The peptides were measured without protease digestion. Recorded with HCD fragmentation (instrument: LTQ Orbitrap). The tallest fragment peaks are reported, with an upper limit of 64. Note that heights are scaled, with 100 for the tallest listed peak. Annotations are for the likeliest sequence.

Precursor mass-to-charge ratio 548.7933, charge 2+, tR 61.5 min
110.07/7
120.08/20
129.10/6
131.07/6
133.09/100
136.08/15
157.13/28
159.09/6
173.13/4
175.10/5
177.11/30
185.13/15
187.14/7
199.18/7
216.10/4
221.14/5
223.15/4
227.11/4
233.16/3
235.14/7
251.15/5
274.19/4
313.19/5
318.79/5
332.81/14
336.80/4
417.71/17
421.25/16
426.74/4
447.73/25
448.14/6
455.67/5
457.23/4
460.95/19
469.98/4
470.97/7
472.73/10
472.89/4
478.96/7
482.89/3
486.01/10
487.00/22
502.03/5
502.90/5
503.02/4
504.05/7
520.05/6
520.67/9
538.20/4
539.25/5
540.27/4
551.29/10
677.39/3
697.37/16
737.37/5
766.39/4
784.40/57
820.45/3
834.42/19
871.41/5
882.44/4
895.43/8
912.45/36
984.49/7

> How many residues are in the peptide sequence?
Peptide length = 9 residues.

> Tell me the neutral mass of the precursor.
1095.572 Da, where the mass equals 2 times (m/z − 1.00728).

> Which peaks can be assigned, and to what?
y2 at 274.19, y3 at 421.25, y5 at 697.37, y6 at 784.40, y7 at 912.45, b2 at 185.13, b3 at 313.19, y6-H2O at 766.39, y7-NH3 at 895.43, y7-H2O++ at 447.73, a2 at 157.13, parent-NH3++ at 540.27, immonium F at 120.08

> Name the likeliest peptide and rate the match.
ALQSFEFRV (confident, 99%)